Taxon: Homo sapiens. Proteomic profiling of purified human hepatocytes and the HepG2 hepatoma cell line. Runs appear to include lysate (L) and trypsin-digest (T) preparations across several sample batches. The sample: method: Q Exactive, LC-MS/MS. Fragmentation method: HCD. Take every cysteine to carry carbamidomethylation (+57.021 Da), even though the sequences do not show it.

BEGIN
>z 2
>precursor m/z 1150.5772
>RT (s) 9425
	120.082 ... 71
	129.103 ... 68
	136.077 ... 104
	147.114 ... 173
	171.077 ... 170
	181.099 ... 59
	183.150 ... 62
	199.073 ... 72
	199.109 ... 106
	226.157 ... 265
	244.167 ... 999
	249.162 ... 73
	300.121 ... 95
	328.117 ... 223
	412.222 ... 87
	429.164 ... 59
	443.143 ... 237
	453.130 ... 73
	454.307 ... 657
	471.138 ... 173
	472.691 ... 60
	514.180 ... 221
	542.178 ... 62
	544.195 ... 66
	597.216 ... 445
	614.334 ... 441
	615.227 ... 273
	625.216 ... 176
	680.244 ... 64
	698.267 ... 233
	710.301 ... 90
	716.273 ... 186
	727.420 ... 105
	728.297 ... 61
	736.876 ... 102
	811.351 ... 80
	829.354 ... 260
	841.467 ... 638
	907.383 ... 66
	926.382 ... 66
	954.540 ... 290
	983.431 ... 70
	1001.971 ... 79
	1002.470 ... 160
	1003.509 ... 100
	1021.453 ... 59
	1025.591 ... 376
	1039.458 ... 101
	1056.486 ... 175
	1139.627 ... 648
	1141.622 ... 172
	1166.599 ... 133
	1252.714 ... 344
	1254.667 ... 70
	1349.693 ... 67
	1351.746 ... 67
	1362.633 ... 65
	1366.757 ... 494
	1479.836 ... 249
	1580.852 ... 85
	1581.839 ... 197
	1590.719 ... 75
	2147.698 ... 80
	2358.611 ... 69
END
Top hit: GMSEEDATLNLNAINLCPLPK
Match probability: 0.99
Elemental formula: C97H162N26O34S2
Calculated mass: 2299.1188 Da
Precursor mass error: +9.1 ppm
Protein's organism: Homo sapiens
Measured neutral mass: 2299.140 Da
Residues whose order the peaks leave open: G1-T8, P18-L19
Labelled peaks: y2 = 244.17, y4 = 454.31, y10 = 1139.63, y7 = 841.47, y12 = 1366.76, y5 = 614.33, y9 = 1025.59, y11 = 1252.71, y8 = 954.54, y2-H2O = 226.16, y13 = 1479.84, y1 = 147.11, y6 = 727.42, y1-H2O = 129.10